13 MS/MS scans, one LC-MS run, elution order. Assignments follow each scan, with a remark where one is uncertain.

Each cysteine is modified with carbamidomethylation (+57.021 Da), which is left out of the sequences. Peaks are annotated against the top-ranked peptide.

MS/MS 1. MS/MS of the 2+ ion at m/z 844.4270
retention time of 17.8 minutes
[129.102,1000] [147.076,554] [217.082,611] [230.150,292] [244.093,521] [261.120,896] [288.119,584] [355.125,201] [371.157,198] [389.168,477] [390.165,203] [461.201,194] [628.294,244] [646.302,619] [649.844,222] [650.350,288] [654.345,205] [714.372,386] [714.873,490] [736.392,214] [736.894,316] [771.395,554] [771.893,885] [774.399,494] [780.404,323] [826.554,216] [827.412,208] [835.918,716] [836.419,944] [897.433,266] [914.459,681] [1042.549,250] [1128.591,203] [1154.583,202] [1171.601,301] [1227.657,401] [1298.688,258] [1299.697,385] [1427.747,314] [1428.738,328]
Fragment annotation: prec-NH3++ isotope = 836.419, y2 = 261.120, b14++ isotope = 771.893, prec-NH3++ = 835.918, y8 = 914.459, b6 = 646.302, b2 = 217.082, b3 = 288.119, y1 = 147.076, b14++ = 771.395, y2-NH3 = 244.093, b7 = 774.399, b13++ isotope = 714.873, b4 = 389.168, b11 = 1227.657, b13++ = 714.372, y11 = 1299.697, b13 isotope = 1428.738, y13++ isotope = 736.894, b13 = 1427.747, y10 = 1171.601, int(TK) = 230.150, y11++ = 650.350, y8-NH3 = 897.433, b12 = 1298.688, y9 = 1042.549, b6-H2O = 628.294, b12++ = 649.844, y13++ = 736.392, int(PKEVAE) = 654.345, b10 = 1128.591, y3 = 390.165, y10-NH3 = 1154.583, b4-H2O = 371.157, y4 = 461.201
First choice: TDATKEKPKEVAENQ (prob. 99%)

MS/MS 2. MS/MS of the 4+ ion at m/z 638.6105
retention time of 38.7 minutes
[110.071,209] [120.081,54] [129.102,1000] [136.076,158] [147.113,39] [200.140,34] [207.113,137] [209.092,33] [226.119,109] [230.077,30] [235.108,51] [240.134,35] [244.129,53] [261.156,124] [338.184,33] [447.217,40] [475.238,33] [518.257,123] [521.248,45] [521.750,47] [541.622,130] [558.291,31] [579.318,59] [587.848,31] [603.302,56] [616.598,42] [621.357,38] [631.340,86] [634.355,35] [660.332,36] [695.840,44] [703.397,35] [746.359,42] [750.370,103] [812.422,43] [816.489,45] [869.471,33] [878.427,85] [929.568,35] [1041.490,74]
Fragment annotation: Imm-H = 110.071, b14+++ = 541.622, b15+++ = 579.318, y7 = 816.489, y6 = 703.397, y8 = 929.568, prec-NH3++++ = 634.355, b5+++ = 200.140, y15++ = 869.471, b10++ = 558.291
First choice: IRVKTSEDADELHKILLEKKDA (prob. 90%)

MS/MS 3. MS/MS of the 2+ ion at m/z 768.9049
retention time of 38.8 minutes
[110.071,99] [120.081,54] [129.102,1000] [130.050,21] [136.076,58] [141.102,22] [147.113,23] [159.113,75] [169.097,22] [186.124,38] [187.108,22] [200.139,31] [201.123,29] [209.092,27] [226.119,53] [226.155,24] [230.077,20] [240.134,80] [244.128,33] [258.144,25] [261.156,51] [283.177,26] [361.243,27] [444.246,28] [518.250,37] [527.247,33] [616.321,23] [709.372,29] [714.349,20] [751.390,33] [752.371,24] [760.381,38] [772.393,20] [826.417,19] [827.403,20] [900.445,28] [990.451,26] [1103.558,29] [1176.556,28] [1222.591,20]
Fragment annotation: a2 = 159.113, Imm-F = 120.081, prec-NH3++ = 760.381, b12++ = 709.372, b8 = 900.445, b4 = 444.246, b10 = 1176.556, y3 = 361.243, b2 = 187.108, b2-H2O = 169.097, b7 = 772.393, y10 = 1222.591
First choice: SVKEQEAQFEKLT (prob. 99%)

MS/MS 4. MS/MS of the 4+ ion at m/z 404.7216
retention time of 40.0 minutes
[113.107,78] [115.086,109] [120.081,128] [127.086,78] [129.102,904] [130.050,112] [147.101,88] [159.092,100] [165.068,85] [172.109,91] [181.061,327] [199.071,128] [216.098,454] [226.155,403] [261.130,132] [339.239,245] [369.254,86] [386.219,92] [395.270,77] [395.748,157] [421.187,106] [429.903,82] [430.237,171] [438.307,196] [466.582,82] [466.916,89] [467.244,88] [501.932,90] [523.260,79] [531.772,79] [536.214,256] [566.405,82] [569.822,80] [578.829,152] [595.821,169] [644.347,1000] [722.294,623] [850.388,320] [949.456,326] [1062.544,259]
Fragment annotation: y10++ = 644.347, y5 = 722.294, int(SQ) = 216.098, int(PK) = 226.155, y7 = 949.456, y6 = 850.388, y8 = 1062.544, y4 = 536.214, int(PKI) = 339.239, int(PKIV) = 438.307, y9++ = 595.821, y3 = 421.187, Imm-W = 159.092, y10+++ = 429.903, int(PKIVK) = 566.405, y8-NH3++ = 523.260, y8++ = 531.772
First choice: LSQPKIVKWDRDM (prob. 99%)

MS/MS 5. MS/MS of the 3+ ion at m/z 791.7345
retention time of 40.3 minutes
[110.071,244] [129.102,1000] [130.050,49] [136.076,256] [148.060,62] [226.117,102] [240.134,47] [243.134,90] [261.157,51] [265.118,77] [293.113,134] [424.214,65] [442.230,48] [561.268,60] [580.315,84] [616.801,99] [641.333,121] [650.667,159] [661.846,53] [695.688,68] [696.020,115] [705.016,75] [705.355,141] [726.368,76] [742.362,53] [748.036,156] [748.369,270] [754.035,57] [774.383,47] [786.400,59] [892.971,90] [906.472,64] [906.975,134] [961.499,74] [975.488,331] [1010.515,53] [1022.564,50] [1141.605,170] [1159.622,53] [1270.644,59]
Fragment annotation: b17++ = 975.488, Imm-Y = 136.076, Imm-H = 110.071, y9 = 1141.605, b16++ = 906.975, b11++ = 616.801, y2-H2O = 243.134, y3 = 424.214, y4 = 561.268, y10 = 1270.644, int(PSKE) = 442.230
First choice: YLERGGDPSKEPERVVHYEI (prob. 60%)

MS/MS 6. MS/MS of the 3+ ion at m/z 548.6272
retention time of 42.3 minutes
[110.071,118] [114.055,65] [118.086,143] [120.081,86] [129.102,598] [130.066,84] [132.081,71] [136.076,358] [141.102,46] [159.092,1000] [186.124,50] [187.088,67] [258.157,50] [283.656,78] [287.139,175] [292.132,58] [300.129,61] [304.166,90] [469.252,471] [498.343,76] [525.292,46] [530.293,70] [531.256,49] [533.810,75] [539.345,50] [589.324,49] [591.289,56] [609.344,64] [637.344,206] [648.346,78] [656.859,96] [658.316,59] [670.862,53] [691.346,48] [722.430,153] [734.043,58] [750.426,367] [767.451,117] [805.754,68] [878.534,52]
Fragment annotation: Imm-W = 159.092, b4 = 469.252, b7 = 750.426, Imm-Y = 136.076, b6 = 637.344, a7 = 722.430, y1 = 118.086, y2 = 304.166, b5++ = 283.656, a6 = 609.344, int(NGQ) = 300.129, int(QY) = 292.132, b12++ = 670.862, b2 = 258.157, b11++ = 589.324, b10++ = 525.292
First choice: RTPNPALKNGQYWV (prob. 99%)

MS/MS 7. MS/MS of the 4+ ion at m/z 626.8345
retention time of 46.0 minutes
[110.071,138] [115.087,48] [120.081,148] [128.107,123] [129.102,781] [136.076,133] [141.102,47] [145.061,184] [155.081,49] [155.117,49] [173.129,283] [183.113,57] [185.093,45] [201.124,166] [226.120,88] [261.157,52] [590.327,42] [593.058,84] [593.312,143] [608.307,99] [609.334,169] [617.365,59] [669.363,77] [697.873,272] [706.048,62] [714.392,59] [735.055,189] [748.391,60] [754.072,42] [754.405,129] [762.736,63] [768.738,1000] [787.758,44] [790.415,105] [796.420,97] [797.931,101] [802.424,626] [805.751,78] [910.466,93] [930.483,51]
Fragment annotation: y21+++ = 768.738, y22+++ = 802.424, a2 = 173.129, y13++ = 697.873, y20+++ = 735.055, int(GS) = 145.061, b2 = 201.124, Imm-Y = 136.076, b15++ = 797.931, y5-NH3 = 608.307, b8 = 910.466, y12++ = 669.363, y19+++ = 706.048, b2-H2O = 183.113, int(PS) = 185.093, y10++ = 590.327
First choice: VTTSTRTYSLGSALRPSTSRSLY (prob. 90%)

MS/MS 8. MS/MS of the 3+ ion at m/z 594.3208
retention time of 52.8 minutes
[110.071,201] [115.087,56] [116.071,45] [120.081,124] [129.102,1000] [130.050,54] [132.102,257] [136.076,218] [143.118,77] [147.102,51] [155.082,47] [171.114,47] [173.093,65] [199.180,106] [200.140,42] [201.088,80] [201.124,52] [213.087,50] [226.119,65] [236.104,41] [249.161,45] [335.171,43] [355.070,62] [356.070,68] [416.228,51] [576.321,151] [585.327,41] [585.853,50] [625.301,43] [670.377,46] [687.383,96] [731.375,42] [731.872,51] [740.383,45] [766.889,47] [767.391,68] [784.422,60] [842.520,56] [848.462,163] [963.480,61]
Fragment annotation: y1 = 132.102, Imm-H = 110.071, a2 = 143.118, b7-NH3 = 767.391, b7 = 784.422, b13-NH3++ = 731.872, b2 = 171.114, b14-H2O++ = 766.889, b6 = 670.377, b13++ = 740.383, b13-H2O++ = 731.375
First choice: GLKLEENLQETHSAVL (prob. 90%)

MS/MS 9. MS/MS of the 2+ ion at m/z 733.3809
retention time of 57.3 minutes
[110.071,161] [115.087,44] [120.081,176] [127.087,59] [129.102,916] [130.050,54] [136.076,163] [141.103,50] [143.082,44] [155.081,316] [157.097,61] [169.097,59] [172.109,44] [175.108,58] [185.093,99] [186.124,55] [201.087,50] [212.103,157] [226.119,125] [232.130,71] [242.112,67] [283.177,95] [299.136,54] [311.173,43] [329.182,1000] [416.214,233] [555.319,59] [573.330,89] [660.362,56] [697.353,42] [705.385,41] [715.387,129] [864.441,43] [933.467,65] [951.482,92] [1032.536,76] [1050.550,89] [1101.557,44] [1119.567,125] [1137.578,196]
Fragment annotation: y4 = 329.182, int(PG) = 155.081, y5 = 416.214, b11 = 1137.578, Imm-F = 120.081, int(PGG) = 212.103, b11-H2O = 1119.567, int(SP) = 185.093, b9 = 951.482, b10 = 1050.550, b5 = 573.330, b10-H2O = 1032.536, y3 = 232.130, int(SPG) = 242.112, b9-H2O = 933.467, y2-H2O = 157.097, b5-H2O = 555.319, int(PG-CO) = 127.087, y2 = 175.108, b6 = 660.362, int(SPGG) = 299.136, y4-H2O = 311.173, b8 = 864.441
First choice: KTETISFGSVSPGGV (prob. 99%)

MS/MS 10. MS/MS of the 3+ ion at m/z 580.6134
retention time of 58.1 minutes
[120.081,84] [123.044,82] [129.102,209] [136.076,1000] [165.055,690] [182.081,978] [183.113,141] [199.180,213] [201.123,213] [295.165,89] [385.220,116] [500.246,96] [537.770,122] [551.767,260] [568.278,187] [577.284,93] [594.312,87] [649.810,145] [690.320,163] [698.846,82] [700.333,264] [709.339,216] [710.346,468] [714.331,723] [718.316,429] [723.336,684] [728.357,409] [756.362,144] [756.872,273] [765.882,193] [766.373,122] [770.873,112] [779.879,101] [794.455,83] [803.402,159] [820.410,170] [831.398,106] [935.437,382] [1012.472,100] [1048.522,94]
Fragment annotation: Imm-Y = 136.076, y1 = 182.081, b12-H2O++ = 714.331, b12++ = 723.336, b6-H2O = 710.346, int(PGRDYE) = 718.316, b6 = 728.357, a2 = 201.123, b10-H2O++ = 568.278, b11-H2O++ = 649.810, y12++ = 756.362, int(DLR) = 385.220, b13-H2O++ = 770.873, b13++ = 779.879, y8 = 1012.472, int(DLRD) = 500.246, b10++ = 577.284, y2 = 295.165, y11++ = 698.846
First choice: EVDLRDPGRDYELY (prob. 85%)

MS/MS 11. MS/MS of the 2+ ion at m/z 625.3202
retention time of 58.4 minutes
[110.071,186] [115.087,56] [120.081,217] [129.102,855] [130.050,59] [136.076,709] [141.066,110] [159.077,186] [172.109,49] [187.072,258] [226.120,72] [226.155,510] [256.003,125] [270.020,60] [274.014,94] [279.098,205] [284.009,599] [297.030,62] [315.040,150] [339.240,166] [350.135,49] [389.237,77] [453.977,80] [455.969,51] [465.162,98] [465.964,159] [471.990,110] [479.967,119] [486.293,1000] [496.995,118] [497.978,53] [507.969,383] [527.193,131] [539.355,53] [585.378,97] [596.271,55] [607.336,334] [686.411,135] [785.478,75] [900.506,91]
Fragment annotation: y4 = 486.293, Imm-Y = 136.076, b2 = 187.072, a2 = 159.077, int(PKL) = 339.240, y6 = 686.411, b4 = 465.162, y8 = 900.506, y3 = 389.237, y7 = 785.478, y1-H2O = 130.050, b3 = 350.135
First choice: GEYDVTVPKLE (prob. 99%)

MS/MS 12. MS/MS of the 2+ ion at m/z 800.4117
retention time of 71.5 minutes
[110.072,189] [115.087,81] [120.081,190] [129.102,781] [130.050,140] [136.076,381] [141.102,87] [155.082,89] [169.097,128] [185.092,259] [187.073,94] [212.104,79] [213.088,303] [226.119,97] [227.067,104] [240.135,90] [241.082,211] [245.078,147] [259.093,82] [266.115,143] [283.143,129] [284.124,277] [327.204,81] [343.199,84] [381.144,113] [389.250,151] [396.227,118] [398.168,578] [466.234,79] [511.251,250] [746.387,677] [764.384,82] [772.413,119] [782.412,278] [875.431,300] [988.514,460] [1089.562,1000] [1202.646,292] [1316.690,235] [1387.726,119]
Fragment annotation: y9 = 1089.562, y6 = 746.387, b4 = 398.168, y8 = 988.514, b2 = 213.088, y7 = 875.431, y10 = 1202.646, b3 = 284.124, a2 = 185.092, b5 = 511.251, y11 = 1316.690, y3 = 389.250, b3-H2O = 266.115, int(PAN) = 283.143, int(PA) = 169.097, y12 = 1387.726, int(PANI) = 396.227, b4-NH3 = 381.144, int(PA-CO) = 141.102
First choice: DPANITLEPMEIRT (prob. 99%)

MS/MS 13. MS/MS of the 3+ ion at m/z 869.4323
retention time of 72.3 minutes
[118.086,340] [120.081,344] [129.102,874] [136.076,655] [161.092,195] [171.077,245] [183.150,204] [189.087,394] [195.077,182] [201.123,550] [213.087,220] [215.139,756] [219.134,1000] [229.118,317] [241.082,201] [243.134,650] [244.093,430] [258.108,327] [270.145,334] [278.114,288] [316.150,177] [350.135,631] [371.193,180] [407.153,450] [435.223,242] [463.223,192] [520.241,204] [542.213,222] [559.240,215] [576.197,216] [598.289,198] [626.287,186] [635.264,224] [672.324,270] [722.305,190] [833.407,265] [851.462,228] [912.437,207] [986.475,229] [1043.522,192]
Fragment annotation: y2 = 219.134, a2 = 215.139, b2 = 243.134, y2-H2O = 201.123, y1 = 118.086, b6 = 672.324, b18++ = 986.475, b5-NH3 = 542.213, b5 = 559.240, int(IQE) = 371.193
First choice: LESDNISSTLSNKDPIQEVETSTV (prob. 90%)

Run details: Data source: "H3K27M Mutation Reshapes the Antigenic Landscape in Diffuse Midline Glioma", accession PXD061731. The sample was sourced from Homo sapiens. Sample details: strain: BT245; material: cells; genotype: H3K27M knockout (mutant H3F3A allele disrupted); health: diffuse midline glioma, H3K27-altered; treatment: untreated; medium: tumour stem medium; extract: HLA class I immunoprecipitation (W6/32). Digestion: none; peptides measured without protease treatment. Tandem mass spectra were obtained on Orbitrap Exploris 480 by means of HCD fragmentation.